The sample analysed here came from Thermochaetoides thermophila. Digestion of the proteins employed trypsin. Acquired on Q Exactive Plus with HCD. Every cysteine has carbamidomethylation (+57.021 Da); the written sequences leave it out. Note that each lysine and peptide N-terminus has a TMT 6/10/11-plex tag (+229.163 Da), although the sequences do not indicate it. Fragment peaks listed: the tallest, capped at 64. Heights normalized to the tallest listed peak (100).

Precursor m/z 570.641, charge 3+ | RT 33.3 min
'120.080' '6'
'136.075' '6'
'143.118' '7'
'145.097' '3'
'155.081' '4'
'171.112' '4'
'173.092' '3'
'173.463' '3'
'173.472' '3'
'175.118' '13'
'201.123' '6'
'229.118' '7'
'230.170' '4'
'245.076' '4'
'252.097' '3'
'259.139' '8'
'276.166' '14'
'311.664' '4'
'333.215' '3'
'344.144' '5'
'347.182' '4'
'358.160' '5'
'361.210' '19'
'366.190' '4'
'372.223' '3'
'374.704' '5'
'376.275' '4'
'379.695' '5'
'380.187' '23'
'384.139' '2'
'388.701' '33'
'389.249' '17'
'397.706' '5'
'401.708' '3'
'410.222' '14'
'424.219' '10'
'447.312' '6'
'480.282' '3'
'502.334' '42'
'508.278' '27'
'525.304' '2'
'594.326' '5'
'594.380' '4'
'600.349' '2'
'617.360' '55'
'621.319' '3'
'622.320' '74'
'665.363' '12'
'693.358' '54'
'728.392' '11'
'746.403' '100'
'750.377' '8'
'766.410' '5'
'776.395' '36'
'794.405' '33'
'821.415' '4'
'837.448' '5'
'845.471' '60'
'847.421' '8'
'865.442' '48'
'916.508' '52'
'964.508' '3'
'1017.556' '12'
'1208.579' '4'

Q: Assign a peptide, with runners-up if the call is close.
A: MFNATAVEDLITR - very high

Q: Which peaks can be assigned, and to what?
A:
175.118	y1
276.166	y2
389.249	y3
502.334	y4
617.360	y5
746.403	y6
845.471	y7
916.508	y8
1017.556	y9
361.210	b1
508.278	b2
622.320	b3
693.358	b4
794.405	b5
865.442	b6
964.508	b7
1208.579	b9
259.139	y2-NH3
372.223	y3-NH3
728.392	y6-H2O
776.395	b5-H2O
333.215	a1
480.282	a2
594.326	a3
665.363	a4
766.410	a5
837.448	a6
143.118	AV-CO internal
145.097	AT-CO internal
155.081	AT-H2O internal
171.112	AV internal
173.092	AT internal
201.123	VE-CO internal
229.118	VE internal
245.076	ED internal
344.144	VED internal
358.160	EDL internal
120.080	imm. F
230.170	cleaved tag